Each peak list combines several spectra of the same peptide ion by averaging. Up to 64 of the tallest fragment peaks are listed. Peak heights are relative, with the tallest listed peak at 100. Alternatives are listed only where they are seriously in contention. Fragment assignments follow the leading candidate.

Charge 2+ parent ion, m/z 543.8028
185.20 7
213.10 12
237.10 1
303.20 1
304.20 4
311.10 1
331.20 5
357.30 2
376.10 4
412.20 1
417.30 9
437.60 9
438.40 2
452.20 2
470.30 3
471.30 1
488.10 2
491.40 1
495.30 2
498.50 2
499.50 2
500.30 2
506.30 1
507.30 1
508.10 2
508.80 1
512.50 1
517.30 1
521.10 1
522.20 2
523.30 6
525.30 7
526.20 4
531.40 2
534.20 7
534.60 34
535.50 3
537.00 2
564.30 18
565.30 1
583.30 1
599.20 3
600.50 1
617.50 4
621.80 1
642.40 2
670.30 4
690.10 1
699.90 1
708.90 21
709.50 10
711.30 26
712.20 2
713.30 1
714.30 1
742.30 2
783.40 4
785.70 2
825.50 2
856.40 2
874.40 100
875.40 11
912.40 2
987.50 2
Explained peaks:
  185.20 a2+
  213.10 b2+
  304.20 y2+
  376.10 b3+
  417.30 y3+
  437.60 y6++
  495.30 a4+
  523.30 b4+
  534.60 prec-H2O++
  564.30 y4+
  565.30 y4+ isotope
  670.30 b5+
  711.30 y5+
  712.20 y5+ isotope
  783.40 b6+
  874.40 y6+
  875.40 y6+ isotope
  912.40 b7+
Call: VLYFFLER
Probability: 99%
Molecular formula: C55H79N11O12; Monoisotopic mass: 1085.5910 Da; Intensity explained: 67%; Bonds covered: 6 of 7; Protein match: Chromatin structure-remodeling complex subunit rsc1 (rsc1, O74964); Residues whose order the peaks leave open: V1-L2

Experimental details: Origin (species): Schizosaccharomyces pombe. MS2 fragmentation method: CID. Fragment m/z values are accurate only to about 0.5.